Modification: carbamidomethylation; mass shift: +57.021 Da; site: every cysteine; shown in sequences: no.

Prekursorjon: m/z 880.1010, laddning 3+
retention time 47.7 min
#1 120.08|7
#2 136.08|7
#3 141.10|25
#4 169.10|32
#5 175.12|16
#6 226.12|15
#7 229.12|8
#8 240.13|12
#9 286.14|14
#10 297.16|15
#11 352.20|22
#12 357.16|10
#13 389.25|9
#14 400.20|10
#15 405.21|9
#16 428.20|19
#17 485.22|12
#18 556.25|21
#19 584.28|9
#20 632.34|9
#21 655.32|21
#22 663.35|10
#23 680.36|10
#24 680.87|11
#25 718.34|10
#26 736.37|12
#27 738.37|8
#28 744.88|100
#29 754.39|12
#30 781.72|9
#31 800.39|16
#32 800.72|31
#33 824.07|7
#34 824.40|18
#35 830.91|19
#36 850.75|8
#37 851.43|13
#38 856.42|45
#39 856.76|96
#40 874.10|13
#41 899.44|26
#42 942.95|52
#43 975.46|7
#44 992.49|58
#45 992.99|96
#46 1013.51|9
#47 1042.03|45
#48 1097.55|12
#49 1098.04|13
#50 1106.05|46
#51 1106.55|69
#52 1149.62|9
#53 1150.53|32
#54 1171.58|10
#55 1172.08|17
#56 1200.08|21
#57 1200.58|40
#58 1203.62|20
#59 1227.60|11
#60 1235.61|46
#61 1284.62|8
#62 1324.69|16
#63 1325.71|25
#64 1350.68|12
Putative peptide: APAGMQVVSHGDERPAWLMSETLR - 0.99
Modifications: none
Precursor error: +0.8 ppm
Matched intensity: 82%
Taxon: Homo sapiens
Precursor neutral mass: 2637.281 Da
Ions assigned:
y12++: 744.88
y23+++ isotope: 856.76
y17++ isotope: 992.99
y9: 1106.55
y17++: 992.49
y16++: 942.95
y22++: 1235.61
y19++: 1106.05
y23+++: 856.42
y18++: 1042.03
y21++ isotope: 1200.58
b2: 169.10
b12: 1150.53
y21+++ isotope: 800.72
y15++: 899.44
a2: 141.10
b7: 655.32
y21++: 1200.08
b6: 556.25
y10: 1203.62
b5: 428.20
y14++: 830.91
b9-NH3: 824.40
y20++ isotope: 1172.08
y1: 175.12
y21+++: 800.39
b4: 297.16
int(PAG): 226.12
precursor-H2O+++: 874.10
y19-NH3++: 1097.55
y6: 736.37
int(PAGMQ): 485.22
b3: 240.13
b8: 754.39
y11++: 680.36
a5: 400.20
int(PAGM): 357.16
y20++: 1171.58
b14++: 718.34
y3: 389.25
y22+++: 824.07

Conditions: The sample was prepared from Homo sapiens. The peptides result from digestion with trypsin. Dissociation method: HCD.